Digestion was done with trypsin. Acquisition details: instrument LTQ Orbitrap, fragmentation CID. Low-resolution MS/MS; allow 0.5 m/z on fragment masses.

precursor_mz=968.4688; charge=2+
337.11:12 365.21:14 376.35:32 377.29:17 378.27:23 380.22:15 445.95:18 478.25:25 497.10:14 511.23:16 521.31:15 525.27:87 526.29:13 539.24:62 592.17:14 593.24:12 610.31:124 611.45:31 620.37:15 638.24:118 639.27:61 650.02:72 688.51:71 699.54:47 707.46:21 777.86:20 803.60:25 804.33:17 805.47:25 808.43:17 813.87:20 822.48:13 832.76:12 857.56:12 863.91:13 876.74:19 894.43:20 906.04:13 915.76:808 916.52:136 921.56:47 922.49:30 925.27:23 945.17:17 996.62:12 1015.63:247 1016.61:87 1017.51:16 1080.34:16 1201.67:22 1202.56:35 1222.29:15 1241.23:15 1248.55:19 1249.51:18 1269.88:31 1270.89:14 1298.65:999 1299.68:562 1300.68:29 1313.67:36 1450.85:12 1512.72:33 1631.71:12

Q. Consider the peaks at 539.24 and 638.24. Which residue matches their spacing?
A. A residue mass of 99.07, that of valine (V), matches the observed gap of 99.00.

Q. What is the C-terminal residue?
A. That is arginine (R).

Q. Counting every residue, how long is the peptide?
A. 16 residues long.

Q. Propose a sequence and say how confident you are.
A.
* YFIDVPWPDDPTAIMR - almost certain, 99%

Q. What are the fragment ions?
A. 539.24: b4, 610.31: a5, 638.24: b5, 639.27: b5 M+1, 650.02: y11++, 688.51: y6, 699.54: y12++, 707.46: a6, 803.60: y7, 921.56: b7, 922.49: b7 M+1, 1015.63: y9, 1016.61: y9 M+1, 1201.67: y10, 1298.65: y11, 1299.68: y11 M+1, 1512.72: y13

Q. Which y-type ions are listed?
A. y6, y7, y9, y10, y11, y12 and y13.

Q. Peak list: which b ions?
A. b4, b5 and b7.